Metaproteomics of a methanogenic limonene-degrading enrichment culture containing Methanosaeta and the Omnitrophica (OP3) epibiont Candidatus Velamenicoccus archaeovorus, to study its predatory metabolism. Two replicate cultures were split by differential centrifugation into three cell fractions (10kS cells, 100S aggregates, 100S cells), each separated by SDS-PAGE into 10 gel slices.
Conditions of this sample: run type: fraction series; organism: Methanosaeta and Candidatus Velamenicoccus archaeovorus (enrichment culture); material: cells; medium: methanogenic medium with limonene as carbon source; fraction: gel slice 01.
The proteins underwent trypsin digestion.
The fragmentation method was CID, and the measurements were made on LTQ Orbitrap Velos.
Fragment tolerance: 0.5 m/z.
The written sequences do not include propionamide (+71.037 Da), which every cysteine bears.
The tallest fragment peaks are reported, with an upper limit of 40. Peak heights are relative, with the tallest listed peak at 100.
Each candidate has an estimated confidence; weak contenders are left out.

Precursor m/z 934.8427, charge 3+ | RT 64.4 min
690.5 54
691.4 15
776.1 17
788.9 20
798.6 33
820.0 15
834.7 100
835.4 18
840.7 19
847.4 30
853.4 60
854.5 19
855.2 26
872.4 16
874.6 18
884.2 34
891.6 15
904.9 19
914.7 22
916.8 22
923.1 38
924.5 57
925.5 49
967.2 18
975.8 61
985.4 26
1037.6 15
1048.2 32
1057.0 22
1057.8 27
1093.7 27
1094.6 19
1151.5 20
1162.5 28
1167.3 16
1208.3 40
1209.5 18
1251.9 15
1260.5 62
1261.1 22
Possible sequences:
* IGLPVVVRPAYTLGGTGGGIAYN[+0.9840]GEELK 0.80
* something else 0.20
Interpreted peaks: 834.7 = b8; 1260.5 = y25(2+); 975.8 = b21(2+); 853.4 = y7; 924.5 = y8; 690.5 = y6; 1048.2 = b22-H2O(2+); 1162.5 = y23(2+); 985.4 = y20(2+); 855.2 = b18(2+); 1057.0 = b22(2+); 914.7 = b9-NH3; 1151.5 = y11; 854.5 = y7 iso1; 840.7 = y25(3+); 874.6 = b19-H2O(2+); 835.4 = y7-H2O; 691.4 = y6 iso1; 1037.6 = y9